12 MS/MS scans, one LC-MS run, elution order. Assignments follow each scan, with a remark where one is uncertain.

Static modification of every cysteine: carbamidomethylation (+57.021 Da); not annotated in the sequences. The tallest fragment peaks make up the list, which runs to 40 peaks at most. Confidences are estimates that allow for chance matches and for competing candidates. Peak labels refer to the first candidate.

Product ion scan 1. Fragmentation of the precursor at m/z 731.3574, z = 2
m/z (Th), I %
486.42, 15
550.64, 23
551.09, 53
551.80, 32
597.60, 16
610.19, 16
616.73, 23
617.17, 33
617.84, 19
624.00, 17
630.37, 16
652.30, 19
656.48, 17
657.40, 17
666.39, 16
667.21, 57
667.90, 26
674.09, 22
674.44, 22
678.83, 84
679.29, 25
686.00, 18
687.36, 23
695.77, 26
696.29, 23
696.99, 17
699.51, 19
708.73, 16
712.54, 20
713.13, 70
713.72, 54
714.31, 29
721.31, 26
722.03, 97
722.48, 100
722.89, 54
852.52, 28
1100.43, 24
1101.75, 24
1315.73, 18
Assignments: [(852.52, "y7"), (652.30, "y10^2+"), (695.77, "y11^2+"), (610.19, "b5"), (1315.73, "b11"), (721.31, "b6-H2O"), (722.48, "p-H2O^2+")]
Candidate: ASCYKEVGEYKK [0.90]
Mods: only the fixed ones
Theoretical neutral mass: 1460.6970 Da
Share of listed intensity explained: 19%
Observed mass: 1460.700 Da

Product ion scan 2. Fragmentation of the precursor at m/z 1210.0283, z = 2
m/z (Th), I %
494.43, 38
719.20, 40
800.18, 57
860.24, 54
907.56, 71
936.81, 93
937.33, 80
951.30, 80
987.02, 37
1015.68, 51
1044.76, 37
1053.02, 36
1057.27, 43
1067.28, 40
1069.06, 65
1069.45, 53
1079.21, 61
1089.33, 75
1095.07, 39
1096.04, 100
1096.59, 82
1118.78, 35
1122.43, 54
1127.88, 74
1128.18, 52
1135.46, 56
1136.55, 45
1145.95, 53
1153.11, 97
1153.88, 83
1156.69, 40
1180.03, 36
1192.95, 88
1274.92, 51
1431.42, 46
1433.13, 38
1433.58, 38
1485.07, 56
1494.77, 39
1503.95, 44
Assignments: [(907.56, "y7"), (1431.42, "y13"), (719.20, "b8"), (800.18, "b9-H2O")]
Candidate: SGGDDDGDVVAASASAHHEHIKDE [0.90]
Mods: none
Theoretical neutral mass: 2418.0320 Da
Share of listed intensity explained: 9%
Protein's organism: Arabidopsis thaliana
Observed mass: 2418.042 Da

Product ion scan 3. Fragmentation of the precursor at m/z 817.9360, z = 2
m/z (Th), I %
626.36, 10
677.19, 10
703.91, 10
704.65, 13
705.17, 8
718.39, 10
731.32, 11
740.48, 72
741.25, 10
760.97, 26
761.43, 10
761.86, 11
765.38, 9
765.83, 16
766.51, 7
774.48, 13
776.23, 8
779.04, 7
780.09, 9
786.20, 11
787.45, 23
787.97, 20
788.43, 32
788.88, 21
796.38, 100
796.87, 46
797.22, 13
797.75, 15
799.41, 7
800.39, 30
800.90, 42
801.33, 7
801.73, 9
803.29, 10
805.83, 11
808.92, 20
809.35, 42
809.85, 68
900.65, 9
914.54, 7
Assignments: [(900.65, "y8"), (788.43, "b8-H2O"), (809.35, "p-H2O^2+")]
Candidate: GPNDHTIAQIKDAVR [0.90]
Mods: none
Theoretical neutral mass: 1633.8536 Da
Share of listed intensity explained: 10%
Observed mass: 1633.857 Da

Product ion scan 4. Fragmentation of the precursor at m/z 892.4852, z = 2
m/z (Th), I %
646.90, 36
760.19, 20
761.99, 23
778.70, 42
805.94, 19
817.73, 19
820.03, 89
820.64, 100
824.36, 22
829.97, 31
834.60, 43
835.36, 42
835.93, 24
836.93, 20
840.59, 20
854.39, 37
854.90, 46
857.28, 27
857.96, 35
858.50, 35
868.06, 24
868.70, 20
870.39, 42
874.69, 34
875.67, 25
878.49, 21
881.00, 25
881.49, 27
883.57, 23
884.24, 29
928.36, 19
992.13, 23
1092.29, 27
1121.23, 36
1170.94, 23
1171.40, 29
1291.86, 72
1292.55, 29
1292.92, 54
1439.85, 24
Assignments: [(1291.86, "y13"), (1439.85, "b14"), (883.57, "p-H2O^2+")]
Candidate: KNYSPPSIDAVGPIPTK [0.60] / anything else [0.40]
Observed mass: 1782.956 Da

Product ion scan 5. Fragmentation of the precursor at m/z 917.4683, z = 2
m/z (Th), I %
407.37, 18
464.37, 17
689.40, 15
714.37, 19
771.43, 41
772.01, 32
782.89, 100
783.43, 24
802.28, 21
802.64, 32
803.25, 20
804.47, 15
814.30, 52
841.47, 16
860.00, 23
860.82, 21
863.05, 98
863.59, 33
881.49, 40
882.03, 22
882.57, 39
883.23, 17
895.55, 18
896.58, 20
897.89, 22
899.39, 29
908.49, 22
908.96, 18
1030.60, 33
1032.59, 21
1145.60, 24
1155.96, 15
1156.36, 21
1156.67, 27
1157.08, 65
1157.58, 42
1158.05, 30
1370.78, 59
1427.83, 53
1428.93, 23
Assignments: [(802.64, "y7"), (1030.60, "y9"), (1145.60, "y10"), (1370.78, "y13"), (1427.83, "y14"), (714.37, "y14^2+"), (782.89, "y15^2+"), (407.37, "b4"), (464.37, "b5"), (689.40, "b8"), (1032.59, "b11"), (908.49, "p-H2O^2+"), (1428.93, "y14 13C")]
Candidate: LGVHGPGADIDTLCVGPR [0.90]
Mods: only the fixed ones
Theoretical neutral mass: 1832.9203 Da
Share of listed intensity explained: 35%
Observed mass: 1832.922 Da

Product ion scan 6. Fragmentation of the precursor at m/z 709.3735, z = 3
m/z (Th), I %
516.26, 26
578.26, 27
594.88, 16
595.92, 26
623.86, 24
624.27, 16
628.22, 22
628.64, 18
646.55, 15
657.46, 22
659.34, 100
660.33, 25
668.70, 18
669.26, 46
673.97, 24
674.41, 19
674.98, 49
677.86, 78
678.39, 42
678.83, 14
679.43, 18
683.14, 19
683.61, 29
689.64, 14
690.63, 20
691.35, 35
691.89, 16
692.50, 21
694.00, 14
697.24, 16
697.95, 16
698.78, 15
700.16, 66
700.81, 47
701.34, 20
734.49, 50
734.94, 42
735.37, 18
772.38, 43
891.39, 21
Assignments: [(659.34, "y5"), (772.38, "y6"), (657.46, "b6"), (628.64, "b12^2+"), (677.86, "b13^2+"), (734.49, "b14^2+"), (660.33, "y5 13C")]
Candidate: GKDRVTPDDVATVIPNCLR [0.90]
Mods: only the fixed ones
Theoretical neutral mass: 2125.0950 Da
Share of listed intensity explained: 29%
Observed mass: 2125.099 Da

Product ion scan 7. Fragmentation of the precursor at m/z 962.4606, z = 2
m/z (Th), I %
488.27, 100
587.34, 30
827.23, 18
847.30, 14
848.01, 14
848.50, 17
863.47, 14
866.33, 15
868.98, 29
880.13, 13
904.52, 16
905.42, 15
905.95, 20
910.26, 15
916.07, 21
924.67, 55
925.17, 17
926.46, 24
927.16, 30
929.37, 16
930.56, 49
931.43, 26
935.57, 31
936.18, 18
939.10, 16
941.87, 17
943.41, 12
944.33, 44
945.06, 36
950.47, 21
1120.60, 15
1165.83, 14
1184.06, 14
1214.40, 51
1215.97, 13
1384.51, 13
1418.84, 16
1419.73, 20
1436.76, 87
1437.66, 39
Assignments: [(488.27, "y4"), (587.34, "y5"), (1436.76, "b13"), (1120.60, "b10-NH3"), (1419.73, "b13-NH3"), (1437.66, "b13 13C")]
Candidate: VNLGSEVYM[Oxidation]QAEVPDTR [0.60] / anything else [0.40]
Observed mass: 1922.907 Da

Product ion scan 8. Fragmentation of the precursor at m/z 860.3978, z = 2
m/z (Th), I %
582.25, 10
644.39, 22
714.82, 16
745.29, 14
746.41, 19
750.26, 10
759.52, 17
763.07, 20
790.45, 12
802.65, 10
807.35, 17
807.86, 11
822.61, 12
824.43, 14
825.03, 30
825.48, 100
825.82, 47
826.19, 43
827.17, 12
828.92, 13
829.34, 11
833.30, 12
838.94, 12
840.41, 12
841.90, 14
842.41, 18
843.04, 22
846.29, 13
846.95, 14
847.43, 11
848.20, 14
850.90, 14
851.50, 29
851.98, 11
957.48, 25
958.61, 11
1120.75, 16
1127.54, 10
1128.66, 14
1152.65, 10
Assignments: [(644.39, "y5"), (759.52, "y6"), (957.48, "y8"), (1120.75, "y9"), (582.25, "b5-H2O"), (745.29, "b6-H2O"), (846.29, "b7-H2O"), (851.50, "p-H2O^2+"), (958.61, "y8 13C")]
Candidate: GYYTDYTPDQIVER [0.90]
Mods: none
Theoretical neutral mass: 1718.7788 Da
Share of listed intensity explained: 21%
Observed mass: 1718.781 Da

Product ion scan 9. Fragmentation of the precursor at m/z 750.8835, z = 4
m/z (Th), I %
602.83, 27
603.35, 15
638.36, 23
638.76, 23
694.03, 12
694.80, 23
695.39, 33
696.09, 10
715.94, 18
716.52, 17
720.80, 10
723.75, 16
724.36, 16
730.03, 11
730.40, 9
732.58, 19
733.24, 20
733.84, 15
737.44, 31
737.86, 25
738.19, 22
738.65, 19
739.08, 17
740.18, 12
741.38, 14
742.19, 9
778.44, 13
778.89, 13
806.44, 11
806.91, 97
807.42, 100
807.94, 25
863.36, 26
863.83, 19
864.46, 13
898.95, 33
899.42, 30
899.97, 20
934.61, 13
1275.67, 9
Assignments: [(720.80, "y14^2+"), (778.44, "y15^2+"), (806.91, "y16^2+"), (863.36, "y17^2+"), (898.95, "y18^2+"), (934.61, "y19^2+"), (695.39, "y21^3+"), (1275.67, "b12"), (723.75, "b14^2+")]
Candidate: VQLAETYLSQAALGDANADAIGRGTFYGK [0.90]
Mods: none
Theoretical neutral mass: 2999.4989 Da
Share of listed intensity explained: 28%
Observed mass: 2999.505 Da

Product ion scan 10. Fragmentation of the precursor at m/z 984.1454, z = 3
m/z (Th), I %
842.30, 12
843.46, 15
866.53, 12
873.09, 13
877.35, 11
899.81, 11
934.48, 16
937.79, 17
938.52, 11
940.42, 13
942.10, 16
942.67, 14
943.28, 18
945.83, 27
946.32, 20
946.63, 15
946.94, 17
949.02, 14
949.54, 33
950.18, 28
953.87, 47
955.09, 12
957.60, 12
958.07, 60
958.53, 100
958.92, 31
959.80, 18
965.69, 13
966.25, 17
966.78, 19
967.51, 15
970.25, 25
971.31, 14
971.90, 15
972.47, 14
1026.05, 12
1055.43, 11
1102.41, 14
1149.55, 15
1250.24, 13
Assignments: [(943.28, "b20^2+")]
Candidate: FALVGIGAIGCSPNALAQGSEDGTTCVER [0.60] / anything else [0.40]
Observed mass: 2949.414 Da

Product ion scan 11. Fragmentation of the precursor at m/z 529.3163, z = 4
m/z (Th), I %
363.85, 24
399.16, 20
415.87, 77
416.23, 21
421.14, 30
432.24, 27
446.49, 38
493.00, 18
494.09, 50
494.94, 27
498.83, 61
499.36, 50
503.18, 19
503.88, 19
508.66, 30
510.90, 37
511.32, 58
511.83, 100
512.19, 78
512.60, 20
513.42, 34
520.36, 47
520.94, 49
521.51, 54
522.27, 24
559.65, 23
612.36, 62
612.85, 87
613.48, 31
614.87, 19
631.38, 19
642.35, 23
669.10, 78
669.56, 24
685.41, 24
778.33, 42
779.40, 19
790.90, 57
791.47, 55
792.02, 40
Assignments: [(612.85, "y10^2+"), (669.10, "y11^2+"), (790.90, "y13^2+"), (421.14, "b4"), (631.38, "b6"), (778.33, "b7"), (503.18, "b9^2+"), (779.40, "b7 13C")]
Candidate: TGDFIPFINILELRPLKK [0.90]
Mods: none
Theoretical neutral mass: 2113.2299 Da
Share of listed intensity explained: 22%
Observed mass: 2113.236 Da

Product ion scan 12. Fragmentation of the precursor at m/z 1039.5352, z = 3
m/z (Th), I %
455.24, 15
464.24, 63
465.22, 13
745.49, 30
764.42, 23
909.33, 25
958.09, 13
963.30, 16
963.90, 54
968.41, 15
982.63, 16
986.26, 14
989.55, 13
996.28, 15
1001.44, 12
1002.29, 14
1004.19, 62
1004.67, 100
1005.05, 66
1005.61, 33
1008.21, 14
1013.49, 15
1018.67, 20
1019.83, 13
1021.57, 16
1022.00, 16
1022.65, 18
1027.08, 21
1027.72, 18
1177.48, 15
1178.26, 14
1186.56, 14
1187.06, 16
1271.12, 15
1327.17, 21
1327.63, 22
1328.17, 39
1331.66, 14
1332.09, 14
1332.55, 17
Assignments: [(464.24, "y4"), (745.49, "y7"), (1331.66, "y23^2+"), (455.24, "b5"), (764.42, "b8"), (1187.06, "b21^2+"), (1327.63, "b24^2+"), (989.55, "y9-H2O"), (1177.48, "y20^2+ or b21-H2O^2+"), (465.22, "y4 13C")]
Candidate: QGLGVPLVQQNQEFSIQNEDFPALPGYK [0.60] / anything else [0.40]
Observed mass: 3115.584 Da

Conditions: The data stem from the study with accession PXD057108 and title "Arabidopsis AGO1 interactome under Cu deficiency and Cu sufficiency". Material from Arabidopsis thaliana was analysed. The study searches for proteins interacting with ARGONAUTE 1 (AGO1) in Arabidopsis seedlings grown under copper deficiency or copper sufficiency. Twin-Strep-tagged AGO1 complexes from independent transgenic lines were affinity purified and identified by tandem MS, with a TST-GFP line as a control for nonspecific binding. Recorded for this sample: strain: Col-0; material: seedlings; time: 12 days growth; extract: Strep-Tactin affinity purification of TST-AGO1 complexes. Protease for the digest: trypsin. The instrument was Orbitrap Fusion, and the fragmentation method was CID. The fragment scans are low resolution (about ±0.5 m/z).